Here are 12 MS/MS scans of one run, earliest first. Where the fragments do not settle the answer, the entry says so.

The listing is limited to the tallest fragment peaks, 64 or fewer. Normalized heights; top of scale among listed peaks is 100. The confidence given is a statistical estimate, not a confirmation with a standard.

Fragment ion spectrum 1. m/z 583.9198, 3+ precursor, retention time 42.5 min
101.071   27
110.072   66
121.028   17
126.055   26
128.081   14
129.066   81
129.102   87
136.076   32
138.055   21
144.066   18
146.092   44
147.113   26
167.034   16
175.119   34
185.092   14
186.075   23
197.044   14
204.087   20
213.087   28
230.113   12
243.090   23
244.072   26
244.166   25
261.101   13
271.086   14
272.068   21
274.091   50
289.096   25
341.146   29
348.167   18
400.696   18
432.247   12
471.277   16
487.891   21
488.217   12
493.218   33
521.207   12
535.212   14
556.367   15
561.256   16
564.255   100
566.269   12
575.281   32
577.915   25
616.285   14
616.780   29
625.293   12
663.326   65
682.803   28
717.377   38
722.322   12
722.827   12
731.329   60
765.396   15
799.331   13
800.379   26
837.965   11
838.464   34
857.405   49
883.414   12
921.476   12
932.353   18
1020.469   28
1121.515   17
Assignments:
101.071  a1
110.072  imm(H)
136.076  imm(Y)
175.119  y1
185.092  int. PD-CO
213.087  int. PD
230.113  int. QT
261.101  a2
271.086  b2-H2O
272.068  b2-NH3
289.096  b2
341.146  int. PDQ
400.696  y7++
487.891  y13+++
493.218  y4
535.212  b9-H2O++
561.256  y10++
564.255  y5
577.915  precursor-H2O+++
616.285  y11-H2O++
616.780  y11-NH3++
625.293  y11++
663.326  y6
682.803  y12++
722.322  y13-H2O++
722.827  y13-H2O++ 13C
731.329  y13++
800.379  y7
857.405  y8
932.353  b8-H2O
1020.469  y9
1121.515  y10
Leading candidate: QC[Carbamidomethyl]PDQTYGHVATGC[Carbamidomethyl]R
Confidence in the match: secure
Mods: carbamidomethylation on C2 and carbamidomethylation on C14
Intensity explained: 53%
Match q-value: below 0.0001

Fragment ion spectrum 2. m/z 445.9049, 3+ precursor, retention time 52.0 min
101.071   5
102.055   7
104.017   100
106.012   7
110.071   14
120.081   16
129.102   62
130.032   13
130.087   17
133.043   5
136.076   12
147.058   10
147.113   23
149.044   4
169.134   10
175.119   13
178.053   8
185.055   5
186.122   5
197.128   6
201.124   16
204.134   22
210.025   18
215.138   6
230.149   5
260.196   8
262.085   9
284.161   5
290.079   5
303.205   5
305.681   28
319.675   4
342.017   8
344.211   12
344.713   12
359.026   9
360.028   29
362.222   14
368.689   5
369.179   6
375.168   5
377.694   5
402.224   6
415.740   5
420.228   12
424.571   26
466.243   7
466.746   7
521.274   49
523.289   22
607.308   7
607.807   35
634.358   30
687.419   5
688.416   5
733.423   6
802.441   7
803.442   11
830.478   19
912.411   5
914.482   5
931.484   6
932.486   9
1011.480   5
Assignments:
102.055  imm(E)
129.102  y1-H2O
130.087  y1-NH3
133.043  imm(C(cam))
147.113  y1
260.196  y2
415.740  y7++
420.228  y3
424.571  precursor-CH4SO+++
521.274  y4
634.358  y5
733.423  y6
830.478  y7
Leading candidate: M[Oxidation]ETKPVITC[Carbamidomethyl]LK
Confidence in the match: secure
Mods: oxidation on M1 and carbamidomethylation on C9
Intensity explained: 31%
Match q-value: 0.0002

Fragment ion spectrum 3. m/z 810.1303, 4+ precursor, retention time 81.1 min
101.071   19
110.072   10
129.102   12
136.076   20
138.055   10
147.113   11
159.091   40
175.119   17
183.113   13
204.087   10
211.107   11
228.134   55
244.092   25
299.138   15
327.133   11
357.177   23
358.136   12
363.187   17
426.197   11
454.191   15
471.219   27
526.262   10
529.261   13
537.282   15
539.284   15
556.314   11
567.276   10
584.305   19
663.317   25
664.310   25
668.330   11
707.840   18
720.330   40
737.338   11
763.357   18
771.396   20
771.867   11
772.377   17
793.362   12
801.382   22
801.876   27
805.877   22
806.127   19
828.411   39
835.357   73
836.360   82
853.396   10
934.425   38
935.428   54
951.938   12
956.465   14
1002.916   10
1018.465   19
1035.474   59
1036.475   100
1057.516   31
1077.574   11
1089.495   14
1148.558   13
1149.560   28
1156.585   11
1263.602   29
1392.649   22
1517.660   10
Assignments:
101.071  a1
110.072  imm(H)
159.091  imm(W)
175.119  y1
426.197  int. PQEA
526.262  b6-H2O
529.261  y9++
537.282  y4
663.317  b7-H2O
664.310  b7-NH3
707.840  y12++
763.357  y13-NH3++
771.396  y6
771.867  y13++
805.877  precursor-NH3++++
806.127  precursor-NH3++++ 13C
828.411  y7
951.938  y16++
956.465  y8
1018.465  b10-NH3
1057.516  y9
1089.495  b11-NH3
1156.585  y10
Leading candidate: QGSTAVHPQEATQSSWQEEVTQGPHSFQR
Confidence in the match: probable
Mods: none
Intensity explained: 30%
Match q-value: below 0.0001

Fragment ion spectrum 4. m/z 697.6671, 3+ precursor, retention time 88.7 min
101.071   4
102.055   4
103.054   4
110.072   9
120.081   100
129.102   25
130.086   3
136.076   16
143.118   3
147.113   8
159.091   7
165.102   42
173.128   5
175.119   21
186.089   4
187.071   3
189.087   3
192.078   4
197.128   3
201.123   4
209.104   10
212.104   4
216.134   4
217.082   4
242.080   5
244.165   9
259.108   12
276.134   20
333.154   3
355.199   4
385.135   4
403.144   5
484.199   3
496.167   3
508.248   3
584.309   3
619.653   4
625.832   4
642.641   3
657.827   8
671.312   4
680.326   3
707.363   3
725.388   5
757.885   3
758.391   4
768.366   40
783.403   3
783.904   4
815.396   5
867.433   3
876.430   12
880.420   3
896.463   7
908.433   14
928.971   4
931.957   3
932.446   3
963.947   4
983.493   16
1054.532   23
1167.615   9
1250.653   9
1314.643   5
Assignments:
101.071  imm(Q)
102.055  imm(E)
120.081  imm(F)
136.076  imm(Y)
173.128  int. TV-CO
175.119  y1
187.071  int. GE
189.087  int. DT-CO
201.123  int. TV
216.134  int. SK
217.082  int. DT
259.108  b2-NH3
276.134  b2
333.154  b3
403.144  int. GEDT
508.248  y4
584.309  y10++
625.832  y11-CH4SO++
657.827  y11++
671.312  y5
707.363  y12++
757.885  y13++
758.391  y13++ 13C
768.366  y6
783.403  y14-CH4SO++
783.904  y14-CH4SO++ 13C
815.396  y14++
876.430  y16-CH4SO++
896.463  y7
908.433  y16++
963.947  y17-NH3++
983.493  y8
1054.532  y9
1167.615  y10
1250.653  y11-CH4SO
1314.643  y11
Leading candidate: FQGEDTVM[Oxidation]IASKPYAFDR
Confidence in the match: secure
Mods: oxidation on M8
Intensity explained: 68%
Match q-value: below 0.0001

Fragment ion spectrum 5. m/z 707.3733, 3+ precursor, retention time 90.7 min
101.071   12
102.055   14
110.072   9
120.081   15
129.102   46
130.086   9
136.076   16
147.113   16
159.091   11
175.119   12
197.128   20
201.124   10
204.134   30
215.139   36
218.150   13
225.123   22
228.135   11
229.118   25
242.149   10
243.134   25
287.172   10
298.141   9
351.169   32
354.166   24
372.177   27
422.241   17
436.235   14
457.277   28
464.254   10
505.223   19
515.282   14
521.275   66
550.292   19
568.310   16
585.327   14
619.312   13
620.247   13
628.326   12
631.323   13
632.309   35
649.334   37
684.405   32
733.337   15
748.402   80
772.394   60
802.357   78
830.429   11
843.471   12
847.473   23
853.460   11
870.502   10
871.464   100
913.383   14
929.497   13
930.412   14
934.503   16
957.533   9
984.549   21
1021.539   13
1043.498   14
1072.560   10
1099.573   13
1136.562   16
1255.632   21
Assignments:
101.071  imm(Q)
129.102  y1-H2O
130.086  y1-NH3
147.113  y1
201.124  int. LS
204.134  y2
228.135  int. VQ
229.118  int. LD
287.172  y3-CH4SO
351.169  y3
436.235  b11++
457.277  b5
464.254  y4
521.275  y5
550.292  b13++
632.309  y6-NH3
649.334  y6
684.405  y7-CH4SO
748.402  y7
772.394  b10
843.471  a11
847.473  y8
853.460  b11-H2O
870.502  y9-CH4SO
871.464  b11
934.503  y9
957.533  y10-CH4SO
984.549  b12
1021.539  y10
1072.560  y11-CH4SO
1099.573  b13
1136.562  y11
1255.632  b15-H2O
Leading candidate: KALSGGGGSGVLDSSVVQGLM[Oxidation]GK
Confidence in the match: secure
Mods: oxidation on M21
Intensity explained: 61%
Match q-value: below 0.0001

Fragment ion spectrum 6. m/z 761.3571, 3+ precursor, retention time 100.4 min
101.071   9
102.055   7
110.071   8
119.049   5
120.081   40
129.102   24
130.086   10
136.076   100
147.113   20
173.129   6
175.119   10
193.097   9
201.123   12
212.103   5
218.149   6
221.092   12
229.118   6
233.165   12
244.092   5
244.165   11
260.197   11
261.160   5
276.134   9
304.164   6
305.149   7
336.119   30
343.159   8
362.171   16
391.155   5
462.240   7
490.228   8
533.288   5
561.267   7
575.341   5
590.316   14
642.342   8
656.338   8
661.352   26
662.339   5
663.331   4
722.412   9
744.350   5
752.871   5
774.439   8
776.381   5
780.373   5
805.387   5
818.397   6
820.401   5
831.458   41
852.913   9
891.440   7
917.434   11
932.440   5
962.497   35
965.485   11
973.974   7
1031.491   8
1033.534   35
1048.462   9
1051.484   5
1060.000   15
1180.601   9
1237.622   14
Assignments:
101.071  imm(Q)
102.055  imm(E)
120.081  imm(F)
129.102  y1-H2O
130.086  y1-NH3
136.076  imm(Y)
147.113  y1
193.097  a2
201.123  int. DL-CO
221.092  b2
229.118  int. DL
244.092  int. NE
260.197  y2
336.119  b3
575.341  y5
722.412  y6
805.387  b7
852.913  y15++
917.434  y16++
965.485  y8
973.974  y17++
1031.491  y18++
1051.484  y19-NH3++
1060.000  y19++
Leading candidate: YGDLEARPDDGQNEFSDIIK
Confidence in the match: secure
Mods: none
Intensity explained: 48%
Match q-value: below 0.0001

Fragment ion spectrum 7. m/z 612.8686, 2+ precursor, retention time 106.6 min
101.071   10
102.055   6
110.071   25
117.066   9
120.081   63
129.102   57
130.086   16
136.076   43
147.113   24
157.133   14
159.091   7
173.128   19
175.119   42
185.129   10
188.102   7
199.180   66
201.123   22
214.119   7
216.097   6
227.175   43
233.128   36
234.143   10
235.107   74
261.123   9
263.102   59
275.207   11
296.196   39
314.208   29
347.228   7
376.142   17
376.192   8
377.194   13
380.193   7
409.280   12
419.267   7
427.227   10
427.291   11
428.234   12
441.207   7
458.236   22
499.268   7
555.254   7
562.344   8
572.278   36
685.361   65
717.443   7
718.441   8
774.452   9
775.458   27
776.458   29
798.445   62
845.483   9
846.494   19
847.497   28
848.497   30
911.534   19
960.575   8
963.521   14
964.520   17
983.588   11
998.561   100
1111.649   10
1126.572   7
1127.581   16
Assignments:
175.119  y1
199.180  a2
227.175  b2
296.196  b3-H2O
314.208  b3
409.280  b4-H2O
427.291  b4
441.207  y4-NH3
458.236  y4
555.254  y5-NH3
572.278  y5
685.361  y6
798.445  y7
911.534  y8
998.561  y9
1111.649  y10
Leading candidate: ILSILINPADR
Confidence in the match: secure
Mods: none
Intensity explained: 39%
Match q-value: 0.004

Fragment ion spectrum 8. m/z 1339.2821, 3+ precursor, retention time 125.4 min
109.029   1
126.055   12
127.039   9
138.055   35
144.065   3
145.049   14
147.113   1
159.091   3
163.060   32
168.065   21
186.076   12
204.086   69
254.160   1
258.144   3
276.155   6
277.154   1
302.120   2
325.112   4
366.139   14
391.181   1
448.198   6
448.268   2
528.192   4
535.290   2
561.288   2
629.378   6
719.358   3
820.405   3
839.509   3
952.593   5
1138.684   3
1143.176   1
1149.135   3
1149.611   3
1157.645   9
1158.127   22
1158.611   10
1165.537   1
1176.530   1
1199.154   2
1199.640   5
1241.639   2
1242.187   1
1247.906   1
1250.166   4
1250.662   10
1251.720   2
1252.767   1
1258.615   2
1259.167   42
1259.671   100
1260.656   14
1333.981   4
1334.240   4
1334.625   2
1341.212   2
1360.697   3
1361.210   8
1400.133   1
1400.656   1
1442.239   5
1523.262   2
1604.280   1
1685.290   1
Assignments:
147.113  y1
159.091  imm(W)
277.154  b2
535.290  y5
1258.615  y12
Leading candidate: YLTLTHNC[Carbamidomethyl]NTPWADNWLVDRGDDEAESHGLSPFGK
Confidence in the match: uncertain

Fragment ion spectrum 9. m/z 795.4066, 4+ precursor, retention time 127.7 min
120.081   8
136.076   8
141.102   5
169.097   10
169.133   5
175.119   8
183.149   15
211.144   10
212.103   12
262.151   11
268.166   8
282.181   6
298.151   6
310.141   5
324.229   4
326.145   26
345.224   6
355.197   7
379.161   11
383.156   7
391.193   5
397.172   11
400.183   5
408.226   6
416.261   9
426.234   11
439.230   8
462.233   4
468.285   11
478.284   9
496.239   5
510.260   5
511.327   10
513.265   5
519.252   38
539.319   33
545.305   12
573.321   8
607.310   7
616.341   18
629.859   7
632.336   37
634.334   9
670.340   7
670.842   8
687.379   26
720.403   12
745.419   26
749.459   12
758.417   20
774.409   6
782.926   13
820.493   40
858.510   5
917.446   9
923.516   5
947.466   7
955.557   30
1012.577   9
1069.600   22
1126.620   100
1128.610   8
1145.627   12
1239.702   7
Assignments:
136.076  imm(Y)
175.119  y1
345.224  y3
383.156  b4-NH3
400.183  b4
416.261  y4
496.239  b5-NH3
513.265  b5
545.305  y5
616.341  y6
634.334  y13++
687.379  y7
758.417  y8
947.466  b17-H2O++
Leading candidate: QAEAILSNQEYTLAHLEPPDSLAAAEAGIR
Confidence in the match: probable
Mods: none
Intensity explained: 17%
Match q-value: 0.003
Likely interfering peptide: APVSALPLAPNNLGGGPIILGAESR (3+), giving b2 169.097, y2 262.151, b3 268.166, b4 355.197, y3 391.193, b5 426.234, y4 462.233, y5 519.252, b6 539.319, y6 632.336, y7 745.419, b8 749.459, b9 820.493, y8 858.510, y9 955.557, y10 1012.577, y11 1069.600, y12 1126.620, b12 1145.627, y13 1239.702

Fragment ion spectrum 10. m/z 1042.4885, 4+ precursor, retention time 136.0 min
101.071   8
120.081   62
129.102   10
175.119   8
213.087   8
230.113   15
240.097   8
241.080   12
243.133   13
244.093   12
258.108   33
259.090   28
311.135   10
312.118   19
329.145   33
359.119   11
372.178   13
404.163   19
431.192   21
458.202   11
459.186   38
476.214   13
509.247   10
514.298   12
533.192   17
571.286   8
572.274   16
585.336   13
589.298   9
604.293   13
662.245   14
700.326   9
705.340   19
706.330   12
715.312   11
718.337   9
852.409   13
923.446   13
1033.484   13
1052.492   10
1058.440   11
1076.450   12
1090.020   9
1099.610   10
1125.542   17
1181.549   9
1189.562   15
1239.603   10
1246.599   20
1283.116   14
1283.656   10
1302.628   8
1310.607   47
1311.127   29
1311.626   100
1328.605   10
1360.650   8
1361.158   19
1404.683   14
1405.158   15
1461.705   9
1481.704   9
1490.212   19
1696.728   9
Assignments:
101.071  a1
120.081  imm(F)
129.102  y1-H2O
230.113  a2
240.097  b2-H2O
241.080  b2-NH3
243.133  int. LE
244.093  int. EN
258.108  b2
259.090  int. EE
311.135  b3-H2O
312.118  b3-NH3
329.145  b3
359.119  int. NED
458.202  b4-H2O
459.186  b4-NH3
476.214  b4
509.247  int. QKHD
571.286  b5-H2O
572.274  b5-NH3
589.298  b5
604.293  y5
700.326  b6-H2O
705.340  y6
718.337  b6
852.409  y7
923.446  y8
1052.492  y9
1058.440  b9-H2O
1076.450  b9
1189.562  y20++
1311.127  y23++
1328.605  y11
1360.650  y24++
1361.158  y24++ 13C
Leading candidate: QEAFLENEDLGNSVGSVEALLQKHDDFEEAFTAQEEK
Confidence in the match: probable
Mods: none
Intensity explained: 54%
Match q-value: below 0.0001

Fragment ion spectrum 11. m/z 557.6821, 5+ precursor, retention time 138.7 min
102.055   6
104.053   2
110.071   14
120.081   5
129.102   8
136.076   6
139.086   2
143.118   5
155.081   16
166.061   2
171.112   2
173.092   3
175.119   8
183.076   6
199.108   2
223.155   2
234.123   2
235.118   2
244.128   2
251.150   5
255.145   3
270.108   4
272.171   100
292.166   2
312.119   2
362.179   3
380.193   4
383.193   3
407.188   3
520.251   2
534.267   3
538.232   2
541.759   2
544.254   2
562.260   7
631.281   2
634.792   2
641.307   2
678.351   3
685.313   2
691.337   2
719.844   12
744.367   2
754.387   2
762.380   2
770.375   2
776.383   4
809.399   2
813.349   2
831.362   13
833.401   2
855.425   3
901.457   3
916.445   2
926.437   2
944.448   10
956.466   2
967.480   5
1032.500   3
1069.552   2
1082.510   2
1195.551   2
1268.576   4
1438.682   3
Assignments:
102.055  a1
104.053  imm(M)
110.071  imm(H)
120.081  imm(F)
136.076  imm(Y)
143.118  int. LG-CO
155.081  int. PG
171.112  int. LG
173.092  a2
175.119  y1
183.076  b2-H2O
223.155  int. LH-CO
235.118  int. HP
244.128  int. KD
251.150  int. LH
255.145  y2-NH3
270.108  int. PGD
272.171  y2
292.166  int. YK
312.119  b3-H2O
362.179  int. ELH-H2O
380.193  int. ELH
383.193  int. PGDL
538.232  int. MYKD
562.260  b5-H2O
678.351  y5
770.375  y12++
809.399  y6
831.362  b8-H2O
855.425  y14++
944.448  b9-H2O
956.466  y7
1069.552  y8
Leading candidate: EAELHPGDLLGLGEHFLFMYKDPR
Confidence in the match: probable
Mods: none
Intensity explained: 74%
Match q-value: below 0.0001

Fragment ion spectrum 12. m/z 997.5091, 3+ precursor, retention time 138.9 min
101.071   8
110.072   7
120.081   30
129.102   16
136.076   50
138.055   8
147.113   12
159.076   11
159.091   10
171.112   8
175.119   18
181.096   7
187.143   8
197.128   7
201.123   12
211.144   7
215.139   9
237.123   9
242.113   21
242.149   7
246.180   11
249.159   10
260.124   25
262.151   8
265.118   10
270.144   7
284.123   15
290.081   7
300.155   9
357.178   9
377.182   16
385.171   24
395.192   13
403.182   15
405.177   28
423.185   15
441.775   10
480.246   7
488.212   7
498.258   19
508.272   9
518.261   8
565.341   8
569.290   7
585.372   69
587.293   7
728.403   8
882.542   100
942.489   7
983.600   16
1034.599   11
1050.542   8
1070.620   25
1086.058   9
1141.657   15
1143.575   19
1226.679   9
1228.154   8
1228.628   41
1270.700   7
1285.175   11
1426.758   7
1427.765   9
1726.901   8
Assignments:
129.102  y1-H2O
136.076  imm(Y)
147.113  y1
159.076  b2
242.113  b3-H2O
246.180  y2
260.124  b3
300.155  int. IDA
357.178  int. GIDA
395.192  a4
405.177  b4-H2O
423.185  b4
518.261  b5-H2O
565.341  y5
728.403  y6
942.489  y8
1226.679  y11
1426.758  y13
1427.765  y13 13C
Leading candidate: TGTYIGIDAMLEGLEAEGKVDVYGYVVK
Confidence in the match: probable
Mods: none
Intensity explained: 29%
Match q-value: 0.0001
Likely interfering peptide: DSVTLADGPMLSLQSVTFDSAGTYTC[Carbamidomethyl]EASTPTVPLLSR (4+), giving y1 175.119, y2 262.151, b4 403.182, y5 585.372, y8 882.542, y10 1070.620, y11 1141.657, y12 1270.700

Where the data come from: The sample analysed here came from Mus musculus. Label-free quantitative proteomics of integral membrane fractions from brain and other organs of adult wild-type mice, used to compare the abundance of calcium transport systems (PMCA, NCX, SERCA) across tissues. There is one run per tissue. Experimental condition: genotype: wild type; material: lung; extract: integral membrane fraction (carbonate-extracted); time: adult. Digestion protease: trypsin.